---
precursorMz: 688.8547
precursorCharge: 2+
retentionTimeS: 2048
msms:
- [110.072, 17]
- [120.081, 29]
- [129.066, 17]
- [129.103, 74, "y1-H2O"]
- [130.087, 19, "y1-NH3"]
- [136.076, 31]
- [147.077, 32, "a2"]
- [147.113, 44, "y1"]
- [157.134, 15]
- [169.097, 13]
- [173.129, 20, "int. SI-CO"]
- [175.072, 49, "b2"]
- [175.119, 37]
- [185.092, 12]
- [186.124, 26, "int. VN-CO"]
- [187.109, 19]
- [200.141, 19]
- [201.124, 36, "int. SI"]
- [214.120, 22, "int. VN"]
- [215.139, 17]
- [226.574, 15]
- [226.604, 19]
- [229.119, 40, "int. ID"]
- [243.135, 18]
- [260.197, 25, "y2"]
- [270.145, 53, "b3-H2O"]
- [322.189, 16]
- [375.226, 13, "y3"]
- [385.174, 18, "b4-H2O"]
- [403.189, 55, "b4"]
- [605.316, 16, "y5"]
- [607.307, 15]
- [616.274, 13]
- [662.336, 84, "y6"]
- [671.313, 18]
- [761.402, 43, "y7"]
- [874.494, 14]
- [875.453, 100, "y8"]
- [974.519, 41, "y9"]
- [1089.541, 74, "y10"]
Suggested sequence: SSIDVNVGTEDIK (confidence 99%)
Chemical formula: C57H97N15O24
Calculated mass: 1375.6831 Da
Mass error: +8.5 ppm
Explained intensity: 71%
Bond coverage: 10 of 12
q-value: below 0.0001
Observed mass: 1375.695 Da

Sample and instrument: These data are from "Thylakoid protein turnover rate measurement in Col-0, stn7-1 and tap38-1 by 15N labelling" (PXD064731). The analysed material came from Arabidopsis thaliana. Conditions of this sample: strain: Col-0; genotype: wild type; treatment: 15N metabolic labelling. The digest was prepared with trypsin. The instrument in this experiment was Orbitrap Exploris 240; ions were fragmented by HCD.